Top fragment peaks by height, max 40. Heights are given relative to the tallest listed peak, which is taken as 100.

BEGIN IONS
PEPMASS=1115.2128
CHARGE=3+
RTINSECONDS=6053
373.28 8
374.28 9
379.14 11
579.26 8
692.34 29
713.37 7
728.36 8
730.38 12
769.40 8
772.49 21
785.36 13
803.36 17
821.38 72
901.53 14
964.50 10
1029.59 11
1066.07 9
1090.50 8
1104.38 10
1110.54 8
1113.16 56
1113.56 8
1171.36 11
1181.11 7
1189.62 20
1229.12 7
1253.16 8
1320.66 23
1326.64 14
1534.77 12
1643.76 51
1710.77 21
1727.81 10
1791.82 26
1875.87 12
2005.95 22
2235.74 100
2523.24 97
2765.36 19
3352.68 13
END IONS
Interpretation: FC[Carbamidomethyl]ASLLEPSQTLEM[Oxidation]SVTLMC[Carbamidomethyl]QEANTILLK
Estimated confidence: 0.90
Chemical formula: C143H239N35O48S4
Calculated mass: 3342.6220 Da
Share of listed intensity explained: 53%
Bond coverage: 12 of 28
Peak assignments: 2523.24 y22; 821.38 b7; 692.34 b6; 1791.82 b16-18; 1320.66 y11; 2005.95 b18-18; 772.49 y7; 1710.77 b15; 1189.62 y10; 2765.36 y24; 803.36 b7-18; 901.53 y8; 1326.64 y23^2; 1534.77 y13; 1029.59 y9; 379.14 b3; 373.28 y3; 579.26 b5

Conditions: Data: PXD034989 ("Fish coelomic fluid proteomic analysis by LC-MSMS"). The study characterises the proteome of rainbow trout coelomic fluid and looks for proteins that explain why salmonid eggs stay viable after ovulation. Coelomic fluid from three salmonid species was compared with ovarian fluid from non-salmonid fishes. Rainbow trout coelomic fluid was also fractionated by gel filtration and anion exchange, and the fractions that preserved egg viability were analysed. The protease here was trypsin. Instrument used: timsTOF Pro.